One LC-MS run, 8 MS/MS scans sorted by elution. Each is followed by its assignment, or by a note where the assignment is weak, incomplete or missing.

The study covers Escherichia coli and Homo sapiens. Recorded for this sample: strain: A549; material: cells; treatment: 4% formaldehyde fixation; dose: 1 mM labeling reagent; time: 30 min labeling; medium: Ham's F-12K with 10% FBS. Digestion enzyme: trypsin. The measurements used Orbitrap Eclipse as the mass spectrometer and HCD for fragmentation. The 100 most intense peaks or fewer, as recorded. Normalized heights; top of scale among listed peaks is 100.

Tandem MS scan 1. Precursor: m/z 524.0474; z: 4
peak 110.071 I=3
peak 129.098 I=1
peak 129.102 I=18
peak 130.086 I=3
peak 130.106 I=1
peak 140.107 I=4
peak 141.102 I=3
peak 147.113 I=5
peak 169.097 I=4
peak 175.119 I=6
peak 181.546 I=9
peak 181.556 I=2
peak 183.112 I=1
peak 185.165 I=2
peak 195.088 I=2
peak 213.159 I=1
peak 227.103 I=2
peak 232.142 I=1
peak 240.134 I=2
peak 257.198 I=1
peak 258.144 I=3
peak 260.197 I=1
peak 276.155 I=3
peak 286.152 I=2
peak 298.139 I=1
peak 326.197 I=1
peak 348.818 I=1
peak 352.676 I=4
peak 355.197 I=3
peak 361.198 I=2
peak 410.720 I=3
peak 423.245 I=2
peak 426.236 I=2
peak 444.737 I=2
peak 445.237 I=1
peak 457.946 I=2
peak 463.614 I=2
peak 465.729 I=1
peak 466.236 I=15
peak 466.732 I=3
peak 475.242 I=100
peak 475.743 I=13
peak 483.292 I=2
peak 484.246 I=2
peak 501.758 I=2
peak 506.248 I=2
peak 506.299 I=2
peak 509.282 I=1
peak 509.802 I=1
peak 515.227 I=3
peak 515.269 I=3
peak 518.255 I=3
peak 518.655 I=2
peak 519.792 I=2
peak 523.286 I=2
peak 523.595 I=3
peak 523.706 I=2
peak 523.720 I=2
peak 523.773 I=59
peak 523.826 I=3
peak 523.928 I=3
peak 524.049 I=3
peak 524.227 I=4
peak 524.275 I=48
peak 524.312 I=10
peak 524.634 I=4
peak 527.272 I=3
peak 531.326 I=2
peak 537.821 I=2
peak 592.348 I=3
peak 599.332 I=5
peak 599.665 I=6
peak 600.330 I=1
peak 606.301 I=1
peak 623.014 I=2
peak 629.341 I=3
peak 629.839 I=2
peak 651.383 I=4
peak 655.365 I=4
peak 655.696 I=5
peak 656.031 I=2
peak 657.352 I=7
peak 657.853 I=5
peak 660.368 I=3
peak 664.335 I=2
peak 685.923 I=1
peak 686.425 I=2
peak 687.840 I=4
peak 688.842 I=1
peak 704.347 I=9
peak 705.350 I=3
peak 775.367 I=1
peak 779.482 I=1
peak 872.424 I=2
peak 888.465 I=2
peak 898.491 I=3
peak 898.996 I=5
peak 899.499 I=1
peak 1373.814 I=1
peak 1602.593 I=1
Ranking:
#1 KPAPEKKPAEKK[Propionyl]PTTEEK picked at isotope +1 0.90
Modified residues: propionylation on K12
Formula: C93H158N24O30
Calculated monoisotopic mass: 2091.1576 Da
Matched intensity: 22%
From protein: Large ribosomal subunit protein uL4 (RPL4, P36578)
Peak identities: y1-H2O at 129.102 | y1-NH3 at 130.086 | y1-H2O iso1 at 130.106 | y1 at 147.113 | y2-H2O at 258.144 | y2 at 276.155 | b6²⁺ at 326.197 | y6²⁺ at 352.676 | y7²⁺ at 444.737 | y7²⁺ iso1 at 445.237 | b12³⁺ at 463.614 | y4 at 506.248 | y15³⁺ at 599.332 | y15³⁺ iso1 at 599.665 | y16³⁺ at 623.014 | b6 at 651.383 | y17³⁺ at 655.365 | y17³⁺ iso1 at 655.696 | y17³⁺ iso2 at 656.031 | y11²⁺ at 657.352 | y11²⁺ iso1 at 657.853 | b12-H2O²⁺ at 685.923 | b12-H2O²⁺ iso1 at 686.425 | y6 at 704.347 | y6 iso1 at 705.350 | b7 at 779.482 | y7 at 888.465 | y15²⁺ at 898.491 | y15²⁺ iso1 at 898.996 | y15²⁺ iso2 at 899.499

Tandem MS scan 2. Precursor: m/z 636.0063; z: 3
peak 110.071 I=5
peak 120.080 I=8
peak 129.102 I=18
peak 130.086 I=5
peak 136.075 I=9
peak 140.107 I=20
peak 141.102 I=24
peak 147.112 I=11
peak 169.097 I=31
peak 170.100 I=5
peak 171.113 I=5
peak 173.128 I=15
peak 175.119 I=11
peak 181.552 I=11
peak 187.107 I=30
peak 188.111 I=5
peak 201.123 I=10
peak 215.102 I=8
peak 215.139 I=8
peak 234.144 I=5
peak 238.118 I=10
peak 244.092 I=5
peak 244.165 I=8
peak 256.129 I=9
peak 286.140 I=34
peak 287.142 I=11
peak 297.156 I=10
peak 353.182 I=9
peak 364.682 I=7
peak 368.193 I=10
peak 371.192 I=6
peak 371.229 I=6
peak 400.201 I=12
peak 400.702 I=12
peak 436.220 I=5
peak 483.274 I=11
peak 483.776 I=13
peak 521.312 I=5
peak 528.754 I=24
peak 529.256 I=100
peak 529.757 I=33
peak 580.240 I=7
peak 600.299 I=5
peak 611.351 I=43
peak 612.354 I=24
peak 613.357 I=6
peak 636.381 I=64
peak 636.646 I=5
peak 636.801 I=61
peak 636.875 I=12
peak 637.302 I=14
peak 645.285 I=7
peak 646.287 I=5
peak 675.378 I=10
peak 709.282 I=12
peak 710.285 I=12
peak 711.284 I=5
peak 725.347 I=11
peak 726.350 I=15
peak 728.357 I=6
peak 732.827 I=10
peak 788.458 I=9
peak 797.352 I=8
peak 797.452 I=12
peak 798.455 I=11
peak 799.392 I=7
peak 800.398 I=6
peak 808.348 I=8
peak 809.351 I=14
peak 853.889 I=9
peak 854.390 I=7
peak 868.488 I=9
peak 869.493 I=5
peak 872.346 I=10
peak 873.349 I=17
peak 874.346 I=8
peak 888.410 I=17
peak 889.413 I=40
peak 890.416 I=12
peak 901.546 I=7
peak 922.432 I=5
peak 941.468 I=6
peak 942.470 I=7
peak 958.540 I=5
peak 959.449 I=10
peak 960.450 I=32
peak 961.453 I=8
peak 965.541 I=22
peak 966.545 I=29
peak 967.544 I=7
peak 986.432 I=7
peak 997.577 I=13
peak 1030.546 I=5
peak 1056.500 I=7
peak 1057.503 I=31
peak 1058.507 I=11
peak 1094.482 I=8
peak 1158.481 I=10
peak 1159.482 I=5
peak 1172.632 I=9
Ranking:
#1 DQTK[Propionyl]AQAAAPASVPAQAPK 0.75
Peak identities: y1-H2O at 129.102 | y1-NH3 at 130.086 | y1 at 147.112 | b2 at 244.092 | y2 at 244.165 | b4-H2O²⁺ at 256.129 | internal PAQ at 297.156 | b6²⁺ at 364.682 | internal PAQA at 368.193 | b7²⁺ at 400.201 | b7²⁺ iso1 at 400.702 | y10²⁺ at 483.274 | y10²⁺ iso1 at 483.776 | b4 at 529.256 | b5 at 600.299 | y6 at 611.351 | y6 iso1 at 612.354 | y6 iso2 at 613.357 | b6 at 728.357 | y8 at 797.452 | y8 iso1 at 798.455 | b7 at 799.392 | b7 iso1 at 800.398 | y9 at 868.488 | y9 iso1 at 869.493 | b9 at 941.468 | b9 iso1 at 942.470 | y10 at 965.541

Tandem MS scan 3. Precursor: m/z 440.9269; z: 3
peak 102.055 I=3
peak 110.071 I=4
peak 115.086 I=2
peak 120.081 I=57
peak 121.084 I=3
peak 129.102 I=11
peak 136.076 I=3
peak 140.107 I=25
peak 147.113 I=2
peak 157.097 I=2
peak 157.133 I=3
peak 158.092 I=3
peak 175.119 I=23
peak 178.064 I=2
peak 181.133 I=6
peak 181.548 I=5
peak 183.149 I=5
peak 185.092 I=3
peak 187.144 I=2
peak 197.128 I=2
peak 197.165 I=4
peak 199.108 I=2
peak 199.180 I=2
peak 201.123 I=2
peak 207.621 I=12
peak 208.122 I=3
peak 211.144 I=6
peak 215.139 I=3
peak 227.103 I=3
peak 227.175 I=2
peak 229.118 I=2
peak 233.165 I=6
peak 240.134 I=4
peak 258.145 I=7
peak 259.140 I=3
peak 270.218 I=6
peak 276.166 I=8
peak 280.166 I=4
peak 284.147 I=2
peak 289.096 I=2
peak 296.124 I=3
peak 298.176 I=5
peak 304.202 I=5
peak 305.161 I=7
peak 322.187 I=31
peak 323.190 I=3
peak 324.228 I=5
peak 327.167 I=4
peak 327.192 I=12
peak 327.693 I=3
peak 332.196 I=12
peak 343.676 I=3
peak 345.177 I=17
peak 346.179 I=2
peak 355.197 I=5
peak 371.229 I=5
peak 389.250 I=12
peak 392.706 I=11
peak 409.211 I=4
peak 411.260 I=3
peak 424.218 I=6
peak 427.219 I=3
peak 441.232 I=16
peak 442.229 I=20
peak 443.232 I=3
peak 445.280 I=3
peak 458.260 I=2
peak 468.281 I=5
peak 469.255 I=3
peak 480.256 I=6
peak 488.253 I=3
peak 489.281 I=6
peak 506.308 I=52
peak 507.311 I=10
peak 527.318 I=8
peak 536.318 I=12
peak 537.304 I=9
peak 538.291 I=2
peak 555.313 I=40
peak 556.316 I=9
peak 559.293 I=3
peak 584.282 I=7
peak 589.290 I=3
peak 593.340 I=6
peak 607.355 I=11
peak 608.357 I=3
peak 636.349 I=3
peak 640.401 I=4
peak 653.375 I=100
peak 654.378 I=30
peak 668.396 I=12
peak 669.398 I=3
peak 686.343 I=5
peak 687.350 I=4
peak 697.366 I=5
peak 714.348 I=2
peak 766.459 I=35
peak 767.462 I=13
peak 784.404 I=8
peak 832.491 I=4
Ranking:
#1 KESPLLFK[Propionyl]FR 0.90
Modified residues: propionylation on K8
Formula: C64H101N15O15
Calculated monoisotopic mass: 1319.7602 Da
Precursor error: -1.0 ppm
Matched intensity: 66%
From protein: Moesin (MSN, P26038)
Peak identities: imm. E at 102.055 | imm. F at 120.081 | imm. F iso1 at 121.084 | internal SP-CO at 157.097 | y1-NH3 at 158.092 | y1 at 175.119 | internal PL-CO at 183.149 | internal SP at 185.092 | internal LL-CO at 199.180 | internal PL at 211.144 | internal LL at 227.175 | b2-H2O at 240.134 | b2 at 258.145 | internal SPL-H2O at 280.166 | internal SPL at 298.176 | internal FK[Propionyl]-CO at 304.202 | y2-NH3 at 305.161 | y2 at 322.187 | y2 iso1 at 323.190 | internal PLL at 324.228 | b3-H2O at 327.167 | y4²⁺ at 327.192 | y4²⁺ iso1 at 327.693 | internal FK[Propionyl] at 332.196 | b3 at 345.177 | b3 iso1 at 346.179 | internal SPLL at 411.260 | b4-H2O at 424.218 | internal ESPL at 427.219 | internal LFK[Propionyl] at 445.280 | y3-NH3 at 489.281 | y3 at 506.308 | y3 iso1 at 507.311 | a5 at 527.318 | b5-H2O at 537.304 | b5-NH3 at 538.291 | b5 at 555.313 | b5 iso1 at 556.316 | y4-NH3 at 636.349 | a6 at 640.401 | y4 at 653.375 | y4 iso1 at 654.378 | b6 at 668.396 | b6 iso1 at 669.398 | y5 at 766.459 | y5 iso1 at 767.462

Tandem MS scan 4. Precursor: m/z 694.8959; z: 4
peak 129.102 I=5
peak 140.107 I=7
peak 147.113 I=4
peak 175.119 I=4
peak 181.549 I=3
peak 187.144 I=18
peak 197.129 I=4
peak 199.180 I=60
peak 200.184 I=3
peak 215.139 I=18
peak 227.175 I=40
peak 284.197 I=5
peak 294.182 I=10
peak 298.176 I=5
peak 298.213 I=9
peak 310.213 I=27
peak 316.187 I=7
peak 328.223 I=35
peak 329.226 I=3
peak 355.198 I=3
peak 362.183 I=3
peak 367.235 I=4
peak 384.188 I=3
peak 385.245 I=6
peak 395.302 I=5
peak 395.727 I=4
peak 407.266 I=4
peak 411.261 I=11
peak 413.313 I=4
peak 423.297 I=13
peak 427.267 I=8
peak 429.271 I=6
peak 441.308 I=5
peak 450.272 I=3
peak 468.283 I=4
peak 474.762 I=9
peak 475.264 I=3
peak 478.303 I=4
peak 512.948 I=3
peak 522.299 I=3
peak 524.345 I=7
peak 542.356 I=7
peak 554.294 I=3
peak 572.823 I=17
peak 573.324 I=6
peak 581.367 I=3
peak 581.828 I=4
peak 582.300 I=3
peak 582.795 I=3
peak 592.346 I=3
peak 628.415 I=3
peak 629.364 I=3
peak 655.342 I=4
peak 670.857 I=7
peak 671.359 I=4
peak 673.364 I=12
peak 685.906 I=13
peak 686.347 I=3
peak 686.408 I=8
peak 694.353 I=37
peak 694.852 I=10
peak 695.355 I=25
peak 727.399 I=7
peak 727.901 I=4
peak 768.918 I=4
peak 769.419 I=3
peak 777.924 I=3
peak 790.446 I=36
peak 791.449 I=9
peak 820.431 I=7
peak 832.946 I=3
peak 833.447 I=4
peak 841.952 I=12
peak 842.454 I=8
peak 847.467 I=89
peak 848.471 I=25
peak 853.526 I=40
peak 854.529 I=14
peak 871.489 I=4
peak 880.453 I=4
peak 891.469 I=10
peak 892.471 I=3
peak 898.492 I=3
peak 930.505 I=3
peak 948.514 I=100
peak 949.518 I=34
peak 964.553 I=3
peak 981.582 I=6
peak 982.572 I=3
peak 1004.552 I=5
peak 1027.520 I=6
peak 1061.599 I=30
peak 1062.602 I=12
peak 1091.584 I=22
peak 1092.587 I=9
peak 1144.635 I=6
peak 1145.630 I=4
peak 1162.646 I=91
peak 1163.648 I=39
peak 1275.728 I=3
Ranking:
#1 SK[Propionyl]GTAEKLKPEDITQIQPQQLVLR 0.35
Peak identities: y1 at 175.119 | y7²⁺ at 427.267 | y5 at 628.415 | b12²⁺ at 670.857 | b12²⁺ iso1 at 671.359 | b13²⁺ at 727.399 | b13²⁺ iso1 at 727.901 | b14-H2O²⁺ at 768.918 | b14-H2O²⁺ iso1 at 769.419 | b14²⁺ at 777.924 | b15-H2O²⁺ at 832.946 | b15-NH3²⁺ at 833.447 | b15²⁺ at 841.952 | b15²⁺ iso1 at 842.454 | y7 at 853.526 | y7 iso1 at 854.529 | b8 at 871.489 | b16²⁺ at 898.492 | y8-NH3 at 964.553 | y8 at 981.582

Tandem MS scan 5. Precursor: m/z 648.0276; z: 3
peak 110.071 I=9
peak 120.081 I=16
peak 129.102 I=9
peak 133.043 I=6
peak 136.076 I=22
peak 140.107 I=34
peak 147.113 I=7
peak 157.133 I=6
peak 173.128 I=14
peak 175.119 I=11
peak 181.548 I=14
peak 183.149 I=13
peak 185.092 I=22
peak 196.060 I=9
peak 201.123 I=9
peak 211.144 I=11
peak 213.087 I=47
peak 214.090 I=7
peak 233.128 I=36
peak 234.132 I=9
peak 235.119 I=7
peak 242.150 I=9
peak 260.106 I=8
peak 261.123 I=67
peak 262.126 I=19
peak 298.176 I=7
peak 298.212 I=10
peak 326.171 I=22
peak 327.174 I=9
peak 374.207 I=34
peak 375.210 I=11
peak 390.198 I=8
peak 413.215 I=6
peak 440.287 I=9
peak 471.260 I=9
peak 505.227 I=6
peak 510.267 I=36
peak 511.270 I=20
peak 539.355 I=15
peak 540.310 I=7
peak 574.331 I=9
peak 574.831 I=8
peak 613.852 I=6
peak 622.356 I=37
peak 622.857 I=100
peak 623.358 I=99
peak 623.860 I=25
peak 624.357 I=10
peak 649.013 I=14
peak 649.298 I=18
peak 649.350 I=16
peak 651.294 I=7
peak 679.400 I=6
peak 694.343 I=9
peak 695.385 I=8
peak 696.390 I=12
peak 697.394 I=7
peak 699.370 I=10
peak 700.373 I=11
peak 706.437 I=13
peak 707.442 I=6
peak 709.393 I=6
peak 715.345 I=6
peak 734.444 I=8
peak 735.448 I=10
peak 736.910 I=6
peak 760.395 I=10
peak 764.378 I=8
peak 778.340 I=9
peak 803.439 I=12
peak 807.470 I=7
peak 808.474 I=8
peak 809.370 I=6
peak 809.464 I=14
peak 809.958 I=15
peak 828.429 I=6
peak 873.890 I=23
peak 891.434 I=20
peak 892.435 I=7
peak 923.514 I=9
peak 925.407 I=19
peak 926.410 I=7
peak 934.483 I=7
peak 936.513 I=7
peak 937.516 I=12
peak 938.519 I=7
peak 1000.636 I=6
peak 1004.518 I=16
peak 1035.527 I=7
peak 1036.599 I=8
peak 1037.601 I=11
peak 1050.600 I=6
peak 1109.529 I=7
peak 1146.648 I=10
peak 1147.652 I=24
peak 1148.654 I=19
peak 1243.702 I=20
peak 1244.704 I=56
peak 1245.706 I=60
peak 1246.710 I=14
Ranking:
#1 DPIPYLPPLEK[Propionyl]LPHEK 0.90
Modified residues: propionylation on K11
Formula: C93H144N20O25
Calculated monoisotopic mass: 1941.0612 Da
Precursor error: -0.1 ppm
Matched intensity: 24%
From protein: U1 small nuclear ribonucleoprotein 70 kDa (SNRNP70, P08621)
Peak identities: imm. H at 110.071 | y1-H2O at 129.102 | imm. Y at 136.076 | y1 at 147.113 | a2 at 185.092 | b2 at 213.087 | b2 iso1 at 214.090 | a3 at 298.176 | b3 at 326.171 | b3 iso1 at 327.174 | internal IPY at 374.207 | internal IPY iso1 at 375.210 | y3 at 413.215 | internal PIPY at 471.260 | y4 at 510.267 | y4 iso1 at 511.270 | y10²⁺ at 622.356 | b6 at 699.370 | internal PPLEK[Propionyl]L at 734.444 | y6 at 807.470 | y7 at 936.513 | y9 at 1146.648 | y10 at 1243.702

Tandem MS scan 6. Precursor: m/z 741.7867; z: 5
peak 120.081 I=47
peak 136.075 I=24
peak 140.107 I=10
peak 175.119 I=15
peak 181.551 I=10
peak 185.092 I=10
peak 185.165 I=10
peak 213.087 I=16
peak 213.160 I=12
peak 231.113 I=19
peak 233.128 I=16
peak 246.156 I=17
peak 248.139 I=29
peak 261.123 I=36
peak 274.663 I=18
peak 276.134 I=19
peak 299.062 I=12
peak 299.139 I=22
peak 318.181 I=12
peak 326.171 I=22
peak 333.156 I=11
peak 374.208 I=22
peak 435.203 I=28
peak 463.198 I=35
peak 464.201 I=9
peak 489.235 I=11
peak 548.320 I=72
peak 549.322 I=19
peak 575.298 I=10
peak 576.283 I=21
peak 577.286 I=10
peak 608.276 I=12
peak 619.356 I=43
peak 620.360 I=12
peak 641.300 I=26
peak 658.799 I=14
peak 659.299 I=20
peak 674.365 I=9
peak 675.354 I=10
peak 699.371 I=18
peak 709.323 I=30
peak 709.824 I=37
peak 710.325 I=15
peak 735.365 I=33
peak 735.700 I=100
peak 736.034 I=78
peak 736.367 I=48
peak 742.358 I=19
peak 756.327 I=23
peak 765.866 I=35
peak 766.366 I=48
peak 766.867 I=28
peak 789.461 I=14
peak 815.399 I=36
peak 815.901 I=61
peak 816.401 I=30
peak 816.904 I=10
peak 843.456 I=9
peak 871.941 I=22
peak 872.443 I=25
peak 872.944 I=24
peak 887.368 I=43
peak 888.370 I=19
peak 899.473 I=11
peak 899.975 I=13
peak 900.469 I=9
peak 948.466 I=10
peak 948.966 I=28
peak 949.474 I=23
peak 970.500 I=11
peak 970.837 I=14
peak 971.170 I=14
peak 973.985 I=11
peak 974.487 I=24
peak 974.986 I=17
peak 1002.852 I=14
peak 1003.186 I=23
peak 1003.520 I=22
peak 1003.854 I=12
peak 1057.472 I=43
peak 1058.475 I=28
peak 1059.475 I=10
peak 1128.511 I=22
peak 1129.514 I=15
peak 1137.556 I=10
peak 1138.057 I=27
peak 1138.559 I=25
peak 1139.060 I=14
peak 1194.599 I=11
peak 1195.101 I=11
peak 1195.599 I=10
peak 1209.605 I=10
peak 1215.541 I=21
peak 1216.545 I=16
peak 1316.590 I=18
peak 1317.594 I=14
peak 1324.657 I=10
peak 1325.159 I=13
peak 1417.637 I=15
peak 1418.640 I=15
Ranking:
#1 DPIPYLPPLEK[Propionyl]LPHEK[Propionyl]HHNQPYC[Carbamidomethyl]GIAPYIR 0.35
Peak identities: imm. Y at 136.075 | y1 at 175.119 | a2 at 185.092 | b2 at 213.087 | y4²⁺ at 274.663 | b3 at 326.171 | y4 at 548.320 | y4 iso1 at 549.322 | y5 at 619.356 | y5 iso1 at 620.360 | b6 at 699.371 | y7 at 789.461 | y23³⁺ at 970.500 | y23³⁺ iso1 at 970.837 | y23³⁺ iso2 at 971.170 | y24³⁺ at 1002.852 | y24³⁺ iso1 at 1003.186 | y24³⁺ iso2 at 1003.520 | y24³⁺ iso3 at 1003.854 | y10 at 1209.605

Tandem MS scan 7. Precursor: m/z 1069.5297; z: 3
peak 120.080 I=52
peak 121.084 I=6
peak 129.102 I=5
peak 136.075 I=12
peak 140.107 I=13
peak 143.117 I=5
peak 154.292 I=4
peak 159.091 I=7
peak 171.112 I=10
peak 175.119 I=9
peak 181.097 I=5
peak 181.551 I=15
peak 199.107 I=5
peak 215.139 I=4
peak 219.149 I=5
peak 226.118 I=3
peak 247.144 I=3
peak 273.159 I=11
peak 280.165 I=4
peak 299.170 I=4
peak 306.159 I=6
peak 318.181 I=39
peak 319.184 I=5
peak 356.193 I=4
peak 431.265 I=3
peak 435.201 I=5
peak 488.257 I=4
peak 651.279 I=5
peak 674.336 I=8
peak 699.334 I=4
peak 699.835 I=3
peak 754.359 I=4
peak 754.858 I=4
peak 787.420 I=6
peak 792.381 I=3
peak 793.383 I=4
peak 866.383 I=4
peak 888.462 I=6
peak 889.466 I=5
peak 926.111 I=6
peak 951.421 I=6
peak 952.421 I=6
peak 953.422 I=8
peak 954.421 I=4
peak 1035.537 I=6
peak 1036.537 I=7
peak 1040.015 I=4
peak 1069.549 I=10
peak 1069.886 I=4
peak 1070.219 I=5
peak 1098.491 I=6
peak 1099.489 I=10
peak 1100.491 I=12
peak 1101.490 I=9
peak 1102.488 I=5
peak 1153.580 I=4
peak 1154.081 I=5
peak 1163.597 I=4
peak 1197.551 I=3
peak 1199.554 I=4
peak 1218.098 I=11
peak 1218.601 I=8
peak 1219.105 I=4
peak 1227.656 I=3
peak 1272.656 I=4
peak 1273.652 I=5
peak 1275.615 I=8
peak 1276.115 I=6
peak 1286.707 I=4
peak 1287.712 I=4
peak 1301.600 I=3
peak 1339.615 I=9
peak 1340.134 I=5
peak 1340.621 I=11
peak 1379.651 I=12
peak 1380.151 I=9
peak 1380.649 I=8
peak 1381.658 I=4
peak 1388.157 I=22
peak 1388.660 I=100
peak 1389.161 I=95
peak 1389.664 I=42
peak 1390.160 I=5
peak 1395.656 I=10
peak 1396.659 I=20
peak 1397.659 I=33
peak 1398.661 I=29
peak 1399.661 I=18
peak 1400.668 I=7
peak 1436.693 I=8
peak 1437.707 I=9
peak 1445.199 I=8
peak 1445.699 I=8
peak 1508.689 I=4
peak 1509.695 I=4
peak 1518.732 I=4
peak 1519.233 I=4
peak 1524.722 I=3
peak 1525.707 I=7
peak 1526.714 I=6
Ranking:
#1 GLFLPEDENLREK[Carbamidomethyl]GDWSQFTLWQQGR 0.60
#2 GLFLPEDENLREKGD[Carbamidomethyl]WSQFTLWQQGR 0.10
#3 GLFLPEDENLRE[Carbamidomethyl]KGDWSQFTLWQQGR 0.05
Localization is not certain.
Peak identities (best match): imm. F at 120.080 | imm. F iso1 at 121.084 | a2 at 143.117 | imm. W at 159.091 | b2 at 171.112 | y1 at 175.119 | internal TL at 215.139 | b3 at 318.181 | b3 iso1 at 319.184 | b4 at 431.265 | y4 at 488.257 | y5 at 674.336 | y6 at 787.420 | y7 at 888.462 | y7 iso1 at 889.466 | y8 at 1035.537 | y8 iso1 at 1036.537 | y16²⁺ at 1040.015 | y18²⁺ at 1153.580 | y18²⁺ iso1 at 1154.081 | y9 at 1163.597 | y19²⁺ at 1218.098 | y19²⁺ iso1 at 1218.601 | y19²⁺ iso2 at 1219.105 | y20²⁺ at 1275.615 | y20²⁺ iso1 at 1276.115 | y21²⁺ at 1340.134 | y22-H2O²⁺ at 1379.651 | y22-H2O²⁺ iso1 at 1380.151 | y22-H2O²⁺ iso2 at 1380.649 | y22²⁺ at 1388.660 | y22²⁺ iso1 at 1389.161 | y22²⁺ iso2 at 1389.664 | y22²⁺ iso3 at 1390.160 | y11 at 1436.693 | y11 iso1 at 1437.707 | y23²⁺ at 1445.199 | y23²⁺ iso1 at 1445.699 | y24²⁺ at 1518.732 | y24²⁺ iso1 at 1519.233

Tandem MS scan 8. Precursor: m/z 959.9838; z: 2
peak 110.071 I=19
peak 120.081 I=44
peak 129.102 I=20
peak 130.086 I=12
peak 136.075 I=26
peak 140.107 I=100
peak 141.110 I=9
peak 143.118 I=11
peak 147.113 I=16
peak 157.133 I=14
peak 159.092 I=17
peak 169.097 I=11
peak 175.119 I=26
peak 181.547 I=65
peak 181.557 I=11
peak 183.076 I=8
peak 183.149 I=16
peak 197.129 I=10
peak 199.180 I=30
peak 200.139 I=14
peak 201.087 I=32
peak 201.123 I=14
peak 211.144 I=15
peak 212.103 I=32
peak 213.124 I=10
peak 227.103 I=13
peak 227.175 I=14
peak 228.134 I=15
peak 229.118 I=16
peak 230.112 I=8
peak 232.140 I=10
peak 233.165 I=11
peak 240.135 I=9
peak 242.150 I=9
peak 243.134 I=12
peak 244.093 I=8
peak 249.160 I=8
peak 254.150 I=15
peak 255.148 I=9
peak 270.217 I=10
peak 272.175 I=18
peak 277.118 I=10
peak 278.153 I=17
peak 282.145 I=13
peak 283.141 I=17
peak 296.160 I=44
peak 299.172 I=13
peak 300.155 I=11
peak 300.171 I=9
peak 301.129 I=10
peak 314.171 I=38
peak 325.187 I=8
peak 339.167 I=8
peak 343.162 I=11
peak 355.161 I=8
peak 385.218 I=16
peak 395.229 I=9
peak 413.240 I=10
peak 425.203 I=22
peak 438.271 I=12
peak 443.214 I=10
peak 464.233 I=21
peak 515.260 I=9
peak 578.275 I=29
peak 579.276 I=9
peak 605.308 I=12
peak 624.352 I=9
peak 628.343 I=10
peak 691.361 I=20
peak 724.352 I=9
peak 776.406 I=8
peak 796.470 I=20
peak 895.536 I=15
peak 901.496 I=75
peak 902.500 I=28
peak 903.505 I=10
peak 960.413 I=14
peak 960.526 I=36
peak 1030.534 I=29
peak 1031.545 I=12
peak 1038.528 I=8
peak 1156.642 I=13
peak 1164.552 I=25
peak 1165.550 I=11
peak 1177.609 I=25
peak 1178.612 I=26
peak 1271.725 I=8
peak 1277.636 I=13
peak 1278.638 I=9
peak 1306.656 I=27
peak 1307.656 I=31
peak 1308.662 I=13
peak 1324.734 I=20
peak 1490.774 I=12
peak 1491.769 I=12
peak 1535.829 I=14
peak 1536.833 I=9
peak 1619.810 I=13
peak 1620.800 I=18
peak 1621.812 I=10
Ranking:
#1 EAVEK[Propionyl]EFEPLLNWMK 0.90
Modified residues: propionylation on K5
Formula: C89H135N19O26S
Calculated monoisotopic mass: 1917.9546 Da
Precursor error: -0.8 ppm
Matched intensity: 39%
From protein: Endoplasmin (HSP90B1, P14625)
Peak identities: imm. F at 120.081 | y1-H2O at 129.102 | y1-NH3 at 130.086 | y1 at 147.113 | imm. W at 159.092 | b2-H2O at 183.076 | b2 at 201.087 | y2 at 278.153 | b3-H2O at 282.145 | b3 at 300.155 | internal VEK[Propionyl]-H2O at 395.229 | internal VEK[Propionyl] at 413.240 | internal EK[Propionyl]E-H2O at 425.203 | internal PLLN at 438.271 | internal EK[Propionyl]E at 443.214 | y3 at 464.233 | y4 at 578.275 | y4 iso1 at 579.276 | internal PLLNW at 624.352 | y5 at 691.361 | b6-H2O at 724.352 | y7 at 901.496 | y7 iso1 at 902.500 | y7 iso2 at 903.505 | y8 at 1030.534 | y8 iso1 at 1031.545 | y9 at 1177.609 | y9 iso1 at 1178.612 | y10 at 1306.656 | y10 iso1 at 1307.656 | y10 iso2 at 1308.662 | y11 at 1490.774 | y11 iso1 at 1491.769 | y12 at 1619.810 | y12 iso1 at 1620.800 | y12 iso2 at 1621.812